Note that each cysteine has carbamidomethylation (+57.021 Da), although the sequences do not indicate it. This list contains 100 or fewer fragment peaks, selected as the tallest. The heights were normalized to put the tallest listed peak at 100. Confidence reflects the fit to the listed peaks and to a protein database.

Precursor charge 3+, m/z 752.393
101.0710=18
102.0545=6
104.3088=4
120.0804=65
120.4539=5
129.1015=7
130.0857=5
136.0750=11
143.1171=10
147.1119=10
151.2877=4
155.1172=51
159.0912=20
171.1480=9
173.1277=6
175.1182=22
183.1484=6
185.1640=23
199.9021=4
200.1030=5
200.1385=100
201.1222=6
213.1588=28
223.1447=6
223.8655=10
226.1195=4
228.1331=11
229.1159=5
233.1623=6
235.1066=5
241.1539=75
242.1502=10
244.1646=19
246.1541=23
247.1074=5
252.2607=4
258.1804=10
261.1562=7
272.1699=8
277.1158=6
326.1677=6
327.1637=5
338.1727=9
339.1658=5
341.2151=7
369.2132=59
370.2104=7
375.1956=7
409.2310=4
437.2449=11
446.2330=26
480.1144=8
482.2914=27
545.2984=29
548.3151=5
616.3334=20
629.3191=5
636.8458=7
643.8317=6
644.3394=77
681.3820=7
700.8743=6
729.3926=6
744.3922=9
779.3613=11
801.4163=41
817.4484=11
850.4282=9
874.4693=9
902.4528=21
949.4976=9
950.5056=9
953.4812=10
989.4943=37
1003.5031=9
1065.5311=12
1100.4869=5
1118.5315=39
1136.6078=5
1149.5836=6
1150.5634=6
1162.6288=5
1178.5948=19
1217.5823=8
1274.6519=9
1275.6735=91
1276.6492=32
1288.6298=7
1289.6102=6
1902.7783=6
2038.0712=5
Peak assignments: y1 at 175.1182, y2 at 246.1541, y3 at 375.1956, y4 at 446.2330, y5 at 545.2984, y6 at 616.3334, y7 at 744.3922, y8 at 801.4163, y9 at 902.4528, y10 at 989.4943, y11 at 1118.5315, y12 at 1217.5823, y13 at 1288.6298, b2 at 241.1539, b3 at 369.2132, b4 at 482.2914, b6 at 681.3820, y16-NH3++ at 779.3613, b2-H2O at 223.1447, b9-H2O at 949.4976, a2 at 213.1588, a3 at 341.2151, Q immonium at 101.0710, E immonium at 102.0545, b9-H2O isotope at 950.5056
Ranking:
1. [Formyl]-LVQLQAQSAAVESTGQAVAEAR (fairly high)
Elemental formula: C94H159N29O35
Monoisotopic mass: 2254.1553 Da
Matched intensity: 38%
Bonds covered: 17 of 21
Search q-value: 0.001
Organism: Dictyostelium discoideum

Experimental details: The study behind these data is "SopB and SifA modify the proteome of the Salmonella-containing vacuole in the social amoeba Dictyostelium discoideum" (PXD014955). Species in the dataset: Dictyostelium discoideum and Salmonella enterica subsp. enterica serovar Typhimurium str. 14028S. Conditions of this sample: fraction: gel slice 3. The protein sample was treated with trypsin for digestion. Run on Q Exactive, fragmented with HCD.